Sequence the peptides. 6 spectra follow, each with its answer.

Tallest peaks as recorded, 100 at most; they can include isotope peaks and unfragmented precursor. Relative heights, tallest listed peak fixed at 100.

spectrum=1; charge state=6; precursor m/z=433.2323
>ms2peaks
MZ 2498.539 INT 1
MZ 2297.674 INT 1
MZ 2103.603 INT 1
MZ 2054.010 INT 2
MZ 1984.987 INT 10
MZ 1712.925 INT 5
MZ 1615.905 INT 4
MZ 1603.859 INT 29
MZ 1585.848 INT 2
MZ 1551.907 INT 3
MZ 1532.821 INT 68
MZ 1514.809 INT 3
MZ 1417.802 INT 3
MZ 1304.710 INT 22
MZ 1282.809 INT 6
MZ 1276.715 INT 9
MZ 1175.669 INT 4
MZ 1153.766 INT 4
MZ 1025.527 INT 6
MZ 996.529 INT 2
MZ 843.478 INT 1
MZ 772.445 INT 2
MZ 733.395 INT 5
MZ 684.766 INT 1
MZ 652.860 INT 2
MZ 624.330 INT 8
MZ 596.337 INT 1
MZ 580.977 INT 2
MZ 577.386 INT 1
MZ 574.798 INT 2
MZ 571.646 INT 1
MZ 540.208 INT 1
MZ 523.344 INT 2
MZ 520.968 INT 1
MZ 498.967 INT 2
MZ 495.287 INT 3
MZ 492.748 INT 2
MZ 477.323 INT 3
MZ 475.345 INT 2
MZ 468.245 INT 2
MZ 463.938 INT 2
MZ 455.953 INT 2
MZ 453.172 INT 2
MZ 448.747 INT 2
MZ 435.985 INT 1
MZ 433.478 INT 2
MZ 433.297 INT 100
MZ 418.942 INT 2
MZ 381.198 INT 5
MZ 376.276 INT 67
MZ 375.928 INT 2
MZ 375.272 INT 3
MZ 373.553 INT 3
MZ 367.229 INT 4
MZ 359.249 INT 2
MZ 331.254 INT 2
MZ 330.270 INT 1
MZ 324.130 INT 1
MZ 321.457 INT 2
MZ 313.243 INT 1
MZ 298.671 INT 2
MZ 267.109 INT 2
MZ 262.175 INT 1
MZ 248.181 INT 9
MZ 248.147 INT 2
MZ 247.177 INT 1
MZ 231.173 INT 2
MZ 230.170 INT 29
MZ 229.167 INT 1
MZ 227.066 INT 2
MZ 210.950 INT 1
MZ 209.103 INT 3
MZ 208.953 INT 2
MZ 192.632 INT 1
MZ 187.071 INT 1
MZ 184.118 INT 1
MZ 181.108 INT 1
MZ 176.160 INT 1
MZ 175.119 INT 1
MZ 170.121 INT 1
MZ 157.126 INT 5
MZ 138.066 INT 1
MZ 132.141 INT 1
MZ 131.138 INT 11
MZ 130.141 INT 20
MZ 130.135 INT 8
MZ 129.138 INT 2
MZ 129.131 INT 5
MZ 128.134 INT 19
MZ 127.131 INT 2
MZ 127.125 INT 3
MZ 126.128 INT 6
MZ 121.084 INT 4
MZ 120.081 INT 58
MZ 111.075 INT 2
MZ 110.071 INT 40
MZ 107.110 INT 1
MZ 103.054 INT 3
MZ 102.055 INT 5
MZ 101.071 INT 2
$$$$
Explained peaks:
- 101.07: imm(Q)
- 102.06: imm(E)
- 110.07: imm(H)
- 111.08: imm(H) M+1
- 120.08: imm(F)
- 121.08: imm(F) M+1
- 126.13: reporter
- 127.13: reporter
- 127.13: reporter
- 128.13: reporter
- 129.13: reporter
- 129.14: reporter
- 130.14: reporter
- 130.14: reporter
- 131.14: reporter
- 132.14: reporter M+1
- 181.11: internal AH-CO
- 184.12: b1^2
- 187.07: internal GE
- 209.10: internal AH
- 230.17: intact tag
- 231.17: intact tag M+1
- 248.15: b2^2
- 262.18: y2^2
- 267.11: internal EH
- 324.13: internal DAH
- 359.25: y1-NH3
- 367.23: b1
- 373.55: b5^3
- 376.28: y1
- 381.20: b4^2
- 453.17: internal DAHE
- 495.29: b2
- 523.34: y2
- 580.98: b11^3
- 596.34: a3
- 624.33: b3
- 652.86: b7^2
- 1175.67: b6
- 1276.72: a7
- 1304.71: b7
- 1417.80: b8
- 1514.81: b9-H2O
- 1532.82: b9
- 1585.85: b10-H2O
- 1603.86: b10
- 1984.99: b13
- 2054.01: b14-H2O
Sequence: (+229.16)-HQEHK(+229.16)GEIDAHEDSFK(+229.16), 0.99
Mods: a TMT 6/10/11-plex tag on the N-terminus, a TMT 6/10/11-plex tag on K5 and a TMT 6/10/11-plex tag on K16 | Observed mass: 2593.350 Da

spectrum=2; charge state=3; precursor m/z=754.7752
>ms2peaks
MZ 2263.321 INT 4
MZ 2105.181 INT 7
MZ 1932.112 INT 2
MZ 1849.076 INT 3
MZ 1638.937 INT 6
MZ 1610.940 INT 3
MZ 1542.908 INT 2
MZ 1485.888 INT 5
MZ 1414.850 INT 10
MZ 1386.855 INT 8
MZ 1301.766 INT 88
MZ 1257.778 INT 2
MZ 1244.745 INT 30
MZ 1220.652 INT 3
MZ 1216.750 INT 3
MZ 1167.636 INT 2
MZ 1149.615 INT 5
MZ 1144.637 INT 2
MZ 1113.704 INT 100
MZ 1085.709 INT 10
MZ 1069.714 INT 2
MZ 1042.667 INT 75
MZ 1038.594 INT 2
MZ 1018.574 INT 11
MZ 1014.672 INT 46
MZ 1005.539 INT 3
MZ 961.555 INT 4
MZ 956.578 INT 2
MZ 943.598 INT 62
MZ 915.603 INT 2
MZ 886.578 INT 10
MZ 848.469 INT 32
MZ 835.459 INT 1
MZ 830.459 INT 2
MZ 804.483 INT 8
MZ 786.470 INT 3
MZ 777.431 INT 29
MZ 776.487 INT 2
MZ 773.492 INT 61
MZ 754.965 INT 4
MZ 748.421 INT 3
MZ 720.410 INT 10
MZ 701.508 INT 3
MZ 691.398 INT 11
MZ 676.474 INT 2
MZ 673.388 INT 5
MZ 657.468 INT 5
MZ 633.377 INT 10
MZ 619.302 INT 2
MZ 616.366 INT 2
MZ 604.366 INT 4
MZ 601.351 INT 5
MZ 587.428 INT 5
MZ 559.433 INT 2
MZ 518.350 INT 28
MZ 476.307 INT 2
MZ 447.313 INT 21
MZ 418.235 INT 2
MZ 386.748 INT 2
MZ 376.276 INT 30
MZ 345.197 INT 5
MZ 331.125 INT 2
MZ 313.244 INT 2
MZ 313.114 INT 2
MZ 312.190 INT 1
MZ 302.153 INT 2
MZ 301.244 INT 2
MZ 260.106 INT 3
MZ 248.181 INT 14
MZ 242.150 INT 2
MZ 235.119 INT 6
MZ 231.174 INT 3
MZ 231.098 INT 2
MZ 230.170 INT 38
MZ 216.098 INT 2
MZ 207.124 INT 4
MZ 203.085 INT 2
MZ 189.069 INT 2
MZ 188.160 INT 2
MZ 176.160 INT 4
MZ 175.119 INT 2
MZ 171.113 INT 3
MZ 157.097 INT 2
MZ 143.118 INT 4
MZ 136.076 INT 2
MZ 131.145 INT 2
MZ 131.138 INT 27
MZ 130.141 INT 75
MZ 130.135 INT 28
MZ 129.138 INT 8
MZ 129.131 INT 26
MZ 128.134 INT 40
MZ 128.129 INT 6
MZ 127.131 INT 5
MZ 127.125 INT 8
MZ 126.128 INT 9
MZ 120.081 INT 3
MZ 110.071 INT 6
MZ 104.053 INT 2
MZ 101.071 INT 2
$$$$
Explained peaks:
- 104.05: imm(M)
- 126.13: reporter
- 127.13: reporter
- 127.13: reporter
- 128.13: reporter
- 128.13: reporter
- 129.13: reporter
- 129.14: reporter
- 130.14: reporter
- 130.14: reporter
- 131.14: reporter
- 131.15: reporter
- 143.12: internal IG-CO
- 157.10: internal GV
- 171.11: internal IG
- 189.07: internal MG
- 203.09: internal AM
- 216.10: internal AGS
- 230.17: intact tag
- 231.17: intact tag M+1
- 242.15: internal GIA
- 260.11: internal AMG
- 302.15: internal VAM
- 331.13: internal AGSD
- 376.28: y1
- 447.31: y2
- 518.35: y3
- 559.43: a1
- 587.43: b1
- 633.38: y4
- 720.41: y5
- 773.49: b3
- 777.43: y6
- 830.46: y7-H2O
- 848.47: y7
- 886.58: b4
- 915.60: a5
- 943.60: b5
- 961.56: y8
- 1014.67: a6
- 1018.57: y9
- 1042.67: b6
- 1085.71: a7
- 1113.70: b7
- 1149.62: y10
- 1216.75: a8
- 1220.65: y11
- 1244.75: b8
- 1301.77: b9
- 1386.86: a10
- 1414.85: b10
- 1485.89: b11
- 1542.91: b12
Sequence: (+229.16)-K(+229.16)ADIGVAMGIAGSDAAK(+229.16), 0.99
Mods: a TMT 6/10/11-plex tag on the N-terminus, a TMT 6/10/11-plex tag on K1 and a TMT 6/10/11-plex tag on K17 | Observed mass: 2261.304 Da

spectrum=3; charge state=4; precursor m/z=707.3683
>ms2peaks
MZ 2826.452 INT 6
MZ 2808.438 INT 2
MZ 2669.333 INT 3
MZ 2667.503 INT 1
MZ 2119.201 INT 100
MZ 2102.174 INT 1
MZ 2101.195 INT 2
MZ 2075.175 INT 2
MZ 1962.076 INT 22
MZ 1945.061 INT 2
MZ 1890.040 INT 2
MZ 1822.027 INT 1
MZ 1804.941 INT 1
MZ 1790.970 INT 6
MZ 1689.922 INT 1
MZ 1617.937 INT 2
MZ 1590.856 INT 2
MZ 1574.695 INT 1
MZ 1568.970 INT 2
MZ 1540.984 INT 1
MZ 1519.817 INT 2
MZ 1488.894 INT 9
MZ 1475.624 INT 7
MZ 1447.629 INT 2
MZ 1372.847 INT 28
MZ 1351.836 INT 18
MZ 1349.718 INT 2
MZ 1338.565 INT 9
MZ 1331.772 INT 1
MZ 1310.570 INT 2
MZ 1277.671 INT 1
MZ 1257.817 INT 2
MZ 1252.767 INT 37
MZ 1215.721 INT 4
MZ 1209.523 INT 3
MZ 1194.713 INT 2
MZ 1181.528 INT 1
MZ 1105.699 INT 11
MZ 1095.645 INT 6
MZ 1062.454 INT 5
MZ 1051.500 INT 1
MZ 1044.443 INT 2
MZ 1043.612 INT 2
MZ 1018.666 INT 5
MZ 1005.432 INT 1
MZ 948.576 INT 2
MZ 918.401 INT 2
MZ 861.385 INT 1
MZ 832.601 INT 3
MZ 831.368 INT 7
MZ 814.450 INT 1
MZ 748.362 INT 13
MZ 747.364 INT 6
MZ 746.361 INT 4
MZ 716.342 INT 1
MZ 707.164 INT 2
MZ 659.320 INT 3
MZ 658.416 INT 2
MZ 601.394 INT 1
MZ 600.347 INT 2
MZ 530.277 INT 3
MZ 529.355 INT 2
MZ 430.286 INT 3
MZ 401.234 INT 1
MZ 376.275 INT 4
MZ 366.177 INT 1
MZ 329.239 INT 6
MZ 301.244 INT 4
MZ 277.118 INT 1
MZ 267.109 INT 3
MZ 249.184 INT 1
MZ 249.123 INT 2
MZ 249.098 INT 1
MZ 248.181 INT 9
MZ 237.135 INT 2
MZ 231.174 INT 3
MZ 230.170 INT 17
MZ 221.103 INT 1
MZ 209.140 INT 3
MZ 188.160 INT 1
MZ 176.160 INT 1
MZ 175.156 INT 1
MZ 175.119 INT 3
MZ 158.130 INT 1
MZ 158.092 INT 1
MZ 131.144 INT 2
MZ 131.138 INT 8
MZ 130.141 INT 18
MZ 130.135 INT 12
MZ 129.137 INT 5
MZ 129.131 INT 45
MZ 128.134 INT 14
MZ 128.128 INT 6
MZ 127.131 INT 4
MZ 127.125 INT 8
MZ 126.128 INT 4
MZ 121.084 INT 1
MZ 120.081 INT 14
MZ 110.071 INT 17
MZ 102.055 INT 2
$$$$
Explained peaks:
- 102.06: imm(E)
- 110.07: imm(H)
- 120.08: imm(F)
- 121.08: imm(F) M+1
- 126.13: reporter
- 127.13: reporter
- 127.13: reporter
- 128.13: reporter
- 128.13: reporter
- 129.13: reporter
- 129.14: reporter
- 130.14: reporter
- 130.14: reporter
- 131.14: reporter
- 131.14: reporter
- 230.17: intact tag
- 231.17: intact tag M+1
- 366.18: internal EHV
- 376.28: y1
- 401.23: b2
- 530.28: b3
- 659.32: b4
- 716.34: b5
- 831.37: b6
- 832.60: y3
- 861.39: b14^2
- 918.40: b7
- 1005.43: b8
- 1018.67: y5
- 1044.44: b9-H2O
- 1062.45: b9
- 1105.70: y6
- 1181.53: a10
- 1209.52: b10
- 1252.77: y7
- 1310.57: a11
- 1338.57: b11
- 1351.84: y8
- 1447.63: a12
- 1475.62: b12
- 1488.89: y9
- 1574.70: b13
- 1617.94: y10
- 1822.03: y12
- 2826.45: prec
Sequence: (+229.16)-GNEEGDSSGFEHVFSGEVK(+229.16)K(+229.16), 0.99
Mods: a TMT 6/10/11-plex tag on the N-terminus, a TMT 6/10/11-plex tag on K19 and a TMT 6/10/11-plex tag on K20 | Observed mass: 2825.444 Da

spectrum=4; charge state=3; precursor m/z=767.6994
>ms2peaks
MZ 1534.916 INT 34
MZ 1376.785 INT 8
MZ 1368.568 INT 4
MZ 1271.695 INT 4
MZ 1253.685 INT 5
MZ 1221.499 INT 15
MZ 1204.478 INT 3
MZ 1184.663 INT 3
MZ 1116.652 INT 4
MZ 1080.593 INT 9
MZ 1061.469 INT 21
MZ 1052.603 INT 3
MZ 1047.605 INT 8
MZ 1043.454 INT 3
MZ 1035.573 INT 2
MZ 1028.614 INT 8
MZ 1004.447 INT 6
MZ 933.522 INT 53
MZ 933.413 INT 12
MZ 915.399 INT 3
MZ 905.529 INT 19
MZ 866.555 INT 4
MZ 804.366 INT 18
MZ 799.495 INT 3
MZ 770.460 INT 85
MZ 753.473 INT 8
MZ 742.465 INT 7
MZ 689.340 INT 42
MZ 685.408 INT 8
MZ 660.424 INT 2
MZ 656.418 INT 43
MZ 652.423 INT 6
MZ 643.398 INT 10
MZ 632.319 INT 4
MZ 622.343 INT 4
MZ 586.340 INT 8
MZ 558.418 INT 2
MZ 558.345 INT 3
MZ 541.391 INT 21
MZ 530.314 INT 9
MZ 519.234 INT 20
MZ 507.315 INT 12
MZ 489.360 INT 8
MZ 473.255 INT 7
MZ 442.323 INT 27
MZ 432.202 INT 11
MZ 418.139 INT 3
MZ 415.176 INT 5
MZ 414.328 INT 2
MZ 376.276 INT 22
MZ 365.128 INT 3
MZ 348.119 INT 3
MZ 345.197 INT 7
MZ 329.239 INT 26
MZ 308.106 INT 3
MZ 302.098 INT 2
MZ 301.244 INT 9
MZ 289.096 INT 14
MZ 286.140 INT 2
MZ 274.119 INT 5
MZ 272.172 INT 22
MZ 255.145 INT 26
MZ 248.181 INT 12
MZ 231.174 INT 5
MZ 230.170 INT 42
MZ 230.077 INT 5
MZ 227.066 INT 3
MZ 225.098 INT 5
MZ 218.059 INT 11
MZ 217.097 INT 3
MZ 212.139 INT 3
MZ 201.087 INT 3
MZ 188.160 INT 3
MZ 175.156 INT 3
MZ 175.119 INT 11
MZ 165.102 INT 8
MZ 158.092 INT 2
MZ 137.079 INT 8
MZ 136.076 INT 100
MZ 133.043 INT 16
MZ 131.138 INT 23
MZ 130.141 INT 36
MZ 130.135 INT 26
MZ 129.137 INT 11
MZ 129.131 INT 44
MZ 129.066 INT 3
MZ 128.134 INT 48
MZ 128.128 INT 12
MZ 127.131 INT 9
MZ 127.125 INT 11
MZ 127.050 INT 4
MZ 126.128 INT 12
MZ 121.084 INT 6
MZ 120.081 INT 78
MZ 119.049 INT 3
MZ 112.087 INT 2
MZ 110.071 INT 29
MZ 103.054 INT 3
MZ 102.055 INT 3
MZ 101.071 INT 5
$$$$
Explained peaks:
- 101.07: internal GA-CO
- 102.06: imm(E)
- 112.09: imm(R-NH3)
- 120.08: imm(F)
- 121.08: imm(F) M+1
- 126.13: reporter
- 127.13: reporter
- 127.13: reporter
- 128.13: reporter
- 128.13: reporter
- 129.07: internal GA
- 129.13: reporter
- 129.14: reporter
- 130.14: reporter
- 130.14: reporter
- 131.14: reporter
- 133.04: imm(C(cam))
- 136.08: imm(Y)
- 137.08: imm(Y) M+1
- 158.09: y1-NH3
- 175.12: y1
- 201.09: internal AE
- 218.06: internal C(+57.02)G
- 230.08: internal DN
- 230.17: intact tag
- 231.17: intact tag M+1
- 255.15: y2-NH3
- 272.17: y2
- 286.14: internal DGL
- 289.10: internal C(+57.02)GA
- 301.24: a1
- 302.10: internal EDG
- 308.11: internal FC(+57.02)
- 329.24: b1
- 365.13: internal FC(+57.02)G
- 414.33: a2
- 415.18: y3-NH3
- 418.14: internal C(+57.02)GAE
- 432.20: y3
- 442.32: b2
- 519.23: y4
- 541.39: b3
- 632.32: y5
- 656.42: b4
- 689.34: y6
- 742.47: a5
- 770.46: b5
- 804.37: y7
- 905.53: a6
- 915.40: y8-H2O
- 933.41: y8
- 933.52: b6
- 1004.45: y9
- 1043.45: y10-H2O
- 1052.60: a7
- 1061.47: y10
- 1080.59: b7
- 1204.48: y11-NH3
- 1221.50: y11
- 1368.57: y12
Sequence: (+229.16)-VLVDNYFC(+57.02)GAEDGLSC(+57.02)PR, 0.99
Mods: a TMT 6/10/11-plex tag on the N-terminus, carbamidomethylation on C8 and carbamidomethylation on C16 | Observed mass: 2300.076 Da

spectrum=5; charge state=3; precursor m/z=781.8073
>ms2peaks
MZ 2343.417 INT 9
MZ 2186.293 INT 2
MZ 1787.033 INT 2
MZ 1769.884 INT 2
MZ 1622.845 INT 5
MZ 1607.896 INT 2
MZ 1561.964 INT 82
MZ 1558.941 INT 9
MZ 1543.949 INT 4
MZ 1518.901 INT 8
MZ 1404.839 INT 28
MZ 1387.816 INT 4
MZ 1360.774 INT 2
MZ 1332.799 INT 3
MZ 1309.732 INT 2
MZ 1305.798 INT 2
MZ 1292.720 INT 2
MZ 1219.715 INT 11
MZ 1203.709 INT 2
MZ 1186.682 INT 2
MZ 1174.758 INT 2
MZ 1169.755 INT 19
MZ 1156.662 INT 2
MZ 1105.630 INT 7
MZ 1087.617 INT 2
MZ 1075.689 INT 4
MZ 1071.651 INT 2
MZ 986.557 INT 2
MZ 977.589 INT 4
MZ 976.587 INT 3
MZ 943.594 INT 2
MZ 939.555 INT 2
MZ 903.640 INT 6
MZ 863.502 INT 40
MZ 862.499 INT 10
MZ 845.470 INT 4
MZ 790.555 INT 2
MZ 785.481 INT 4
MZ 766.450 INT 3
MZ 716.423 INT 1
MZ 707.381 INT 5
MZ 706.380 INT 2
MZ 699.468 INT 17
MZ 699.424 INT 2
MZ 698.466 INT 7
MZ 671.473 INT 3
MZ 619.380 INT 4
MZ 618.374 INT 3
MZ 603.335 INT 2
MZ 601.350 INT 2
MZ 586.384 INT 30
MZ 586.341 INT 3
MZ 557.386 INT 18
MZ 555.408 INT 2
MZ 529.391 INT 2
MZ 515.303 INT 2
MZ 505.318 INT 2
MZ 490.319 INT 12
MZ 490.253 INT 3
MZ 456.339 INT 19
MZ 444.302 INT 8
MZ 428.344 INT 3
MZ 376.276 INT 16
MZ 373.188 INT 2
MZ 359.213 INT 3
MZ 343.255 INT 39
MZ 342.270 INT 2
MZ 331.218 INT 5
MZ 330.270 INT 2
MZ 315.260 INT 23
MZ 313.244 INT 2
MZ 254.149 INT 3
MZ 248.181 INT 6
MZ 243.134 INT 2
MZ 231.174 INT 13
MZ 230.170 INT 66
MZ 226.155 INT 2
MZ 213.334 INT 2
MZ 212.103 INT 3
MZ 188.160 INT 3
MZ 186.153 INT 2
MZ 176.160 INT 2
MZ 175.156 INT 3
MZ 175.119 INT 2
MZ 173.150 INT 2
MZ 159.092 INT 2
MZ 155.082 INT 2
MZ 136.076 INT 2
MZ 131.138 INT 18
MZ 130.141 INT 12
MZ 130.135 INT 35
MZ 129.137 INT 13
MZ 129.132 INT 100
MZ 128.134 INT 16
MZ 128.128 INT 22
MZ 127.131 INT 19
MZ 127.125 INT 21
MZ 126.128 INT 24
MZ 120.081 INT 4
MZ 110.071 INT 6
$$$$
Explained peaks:
- 126.13: reporter
- 127.13: reporter
- 127.13: reporter
- 128.13: reporter
- 128.13: reporter
- 129.13: reporter
- 129.14: reporter
- 130.14: reporter
- 130.14: reporter
- 131.14: reporter
- 230.17: intact tag
- 231.17: intact tag M+1
- 331.22: b1
- 376.28: y1
- 444.30: b2
- 529.39: a3
- 557.39: b3
- 785.48: b5
- 790.56: y3
- 903.64: y4
- 939.56: b7
- 1075.69: y6
- 1174.76: y7
- 1305.80: y8
- 1558.94: y11
- 1787.03: y13
- 2343.42: prec
Sequence: (+229.16)-TLLPMPGVMVGDIGK(+229.16)K(+229.16), 0.99
Mods: a TMT 6/10/11-plex tag on the N-terminus, a TMT 6/10/11-plex tag on K15 and a TMT 6/10/11-plex tag on K16 | Observed mass: 2342.400 Da

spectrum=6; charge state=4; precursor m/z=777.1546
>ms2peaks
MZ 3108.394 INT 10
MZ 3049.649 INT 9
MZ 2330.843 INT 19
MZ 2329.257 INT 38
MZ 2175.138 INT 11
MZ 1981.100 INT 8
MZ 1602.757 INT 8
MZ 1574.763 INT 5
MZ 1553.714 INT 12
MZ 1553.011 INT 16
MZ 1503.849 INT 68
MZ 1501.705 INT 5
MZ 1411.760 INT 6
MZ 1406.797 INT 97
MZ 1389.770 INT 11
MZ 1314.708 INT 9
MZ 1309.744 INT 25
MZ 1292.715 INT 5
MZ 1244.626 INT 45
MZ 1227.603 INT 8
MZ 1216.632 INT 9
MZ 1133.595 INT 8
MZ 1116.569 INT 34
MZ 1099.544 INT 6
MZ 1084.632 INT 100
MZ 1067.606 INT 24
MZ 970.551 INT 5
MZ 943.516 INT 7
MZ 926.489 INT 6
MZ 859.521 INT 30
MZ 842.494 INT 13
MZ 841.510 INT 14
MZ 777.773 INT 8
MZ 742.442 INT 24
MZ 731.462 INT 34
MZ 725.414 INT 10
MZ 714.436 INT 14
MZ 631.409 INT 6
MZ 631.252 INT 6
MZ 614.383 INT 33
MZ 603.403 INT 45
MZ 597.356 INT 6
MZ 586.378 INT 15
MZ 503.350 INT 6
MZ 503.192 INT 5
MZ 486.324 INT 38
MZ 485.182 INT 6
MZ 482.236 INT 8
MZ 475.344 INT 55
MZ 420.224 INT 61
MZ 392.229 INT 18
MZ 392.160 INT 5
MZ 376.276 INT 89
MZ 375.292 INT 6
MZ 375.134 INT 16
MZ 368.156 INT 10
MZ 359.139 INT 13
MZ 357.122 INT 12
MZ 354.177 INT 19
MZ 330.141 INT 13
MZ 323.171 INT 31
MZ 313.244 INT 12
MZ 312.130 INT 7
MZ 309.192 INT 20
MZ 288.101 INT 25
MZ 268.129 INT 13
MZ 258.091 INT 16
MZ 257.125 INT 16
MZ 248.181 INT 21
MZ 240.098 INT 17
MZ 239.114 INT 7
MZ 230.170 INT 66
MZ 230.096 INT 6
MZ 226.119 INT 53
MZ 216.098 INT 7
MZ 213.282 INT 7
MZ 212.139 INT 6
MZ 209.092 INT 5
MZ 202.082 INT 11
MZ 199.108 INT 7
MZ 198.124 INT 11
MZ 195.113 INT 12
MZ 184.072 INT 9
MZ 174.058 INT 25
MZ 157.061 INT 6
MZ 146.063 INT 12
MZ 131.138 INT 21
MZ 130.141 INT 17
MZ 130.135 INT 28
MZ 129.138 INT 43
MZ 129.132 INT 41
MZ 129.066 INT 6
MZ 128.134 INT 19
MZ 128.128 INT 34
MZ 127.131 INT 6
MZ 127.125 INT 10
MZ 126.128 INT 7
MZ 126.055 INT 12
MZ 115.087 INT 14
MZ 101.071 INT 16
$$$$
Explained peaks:
- 101.07: imm(Q)
- 126.13: reporter
- 127.13: reporter
- 127.13: reporter
- 128.13: reporter
- 128.13: reporter
- 129.13: reporter
- 129.14: reporter
- 130.14: reporter
- 130.14: reporter
- 131.14: reporter
- 146.06: a1
- 174.06: b1
- 184.07: internal NS-H2O
- 195.11: internal PP
- 198.12: internal QP-CO
- 199.11: internal TP
- 202.08: internal NS
- 216.10: internal SQ
- 226.12: internal QP
- 230.10: internal PC(+57.02)-CO
- 230.17: intact tag
- 257.13: internal QQ
- 258.09: internal PC(+57.02)
- 288.10: b2
- 312.13: internal NSQ-H2O
- 323.17: internal PPQ
- 330.14: internal NSQ
- 354.18: internal QPQ
- 357.12: b3-H2O
- 359.14: internal PC(+57.02)T
- 375.13: b3
- 376.28: y1
- 420.22: internal PPPQ
- 475.34: y2
- 482.24: internal QPQQ
- 485.18: b4-H2O
- 486.32: internal QK(+229.16)
- 503.19: b4
- 586.38: y3-NH3
- 603.40: y3
- 614.38: internal QQK(+229.16)
- 631.25: b5
- 714.44: y4-NH3
- 731.46: y4
- 742.44: internal QQQK(+229.16)
- 842.49: y5-NH3
- 859.52: y5
- 970.55: y6-NH3
- 1067.61: y7-NH3
- 1084.63: y7
- 1099.54: b7-NH3
- 1116.57: b7
- 1216.63: a8
- 1227.60: b8-NH3
- 1244.63: b8
- 1292.72: y9-NH3
- 1309.74: y9
- 1389.77: y10-NH3
- 1406.80: y10
- 1501.71: b10
- 1503.85: y11
- 1574.76: a11
- 1602.76: b11
Sequence: (+42.01)-MNSQQQK(+229.16)QPC(+57.02)TPPPQPQQQQVK(+229.16), 0.99
Mods: acetylation on the N-terminus, a TMT 6/10/11-plex tag on K7, carbamidomethylation on C10 and a TMT 6/10/11-plex tag on K22 | Observed mass: 3104.589 Da

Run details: Species of origin: Homo sapiens. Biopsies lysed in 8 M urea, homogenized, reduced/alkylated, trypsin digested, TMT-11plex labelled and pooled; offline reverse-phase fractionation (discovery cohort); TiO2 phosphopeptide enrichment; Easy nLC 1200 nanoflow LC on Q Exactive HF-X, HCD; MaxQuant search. Protease used: trypsin. Data acquired on Q Exactive HF-X. The software merged each recognised isotope cluster into one peak at charge 1.